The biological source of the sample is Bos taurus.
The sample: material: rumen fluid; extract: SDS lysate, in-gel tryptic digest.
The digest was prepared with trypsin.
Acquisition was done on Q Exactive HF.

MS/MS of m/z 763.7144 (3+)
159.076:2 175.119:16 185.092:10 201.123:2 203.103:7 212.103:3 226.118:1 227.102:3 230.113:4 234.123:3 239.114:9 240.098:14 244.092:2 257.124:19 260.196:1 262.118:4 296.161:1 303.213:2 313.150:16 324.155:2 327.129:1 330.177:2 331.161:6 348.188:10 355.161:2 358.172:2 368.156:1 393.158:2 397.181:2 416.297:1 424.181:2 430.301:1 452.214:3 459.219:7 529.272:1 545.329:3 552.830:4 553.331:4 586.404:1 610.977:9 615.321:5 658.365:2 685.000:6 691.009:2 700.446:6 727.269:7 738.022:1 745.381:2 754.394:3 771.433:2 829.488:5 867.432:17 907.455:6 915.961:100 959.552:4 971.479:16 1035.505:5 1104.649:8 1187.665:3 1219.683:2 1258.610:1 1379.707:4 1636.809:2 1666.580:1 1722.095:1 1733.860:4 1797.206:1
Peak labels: y1 (175.12), y2 (303.21), y3 (416.30), y5 (586.40), y6 (700.45), y7 (829.49), y9 (1104.65), y9^2 (552.83), y10 (1219.68), y11 (1379.71), y12^2 (754.39), y13 (1636.81), y14 (1733.86), y14^2 (867.43), y15^2 (915.96), b2 (203.10), b3 (331.16), b4 (459.22), y12-H2O^2 (745.38), y15-NH3^2 (907.46), y16-NH3^2 (971.48), y17-NH3^2 (1035.51), b2-H2O (185.09), b3-H2O (313.15), internal-TQ-H2O (212.10), internal-QP (226.12), internal-PE (227.10), internal-TQ (230.11), internal-EN (244.09), internal-QQ (257.12), internal-PPE (324.16), internal-PEQ (355.16), internal-TQQ (358.17), internal-QPPE (452.21), internal-PPEQC[+57.0215]D (727.27), y9^2 isotope (553.33)
Possible peptides:
1. TTQQPPEQC[+57.0215]DFKENGLLKR (prob. 0.99)
Modified residues: carbamidomethylation on C9
Elemental formula: C97H157N29O33S
Monoisotopic mass: 2288.1219 Da
Error: -0.2 ppm
Share of listed intensity explained: 75%
Protein: Cathelicidin-1 (CATHL1, P22226)
Observed mass: 2288.121 Da
Residues whose order the peaks leave open: F11-K12, G15-L16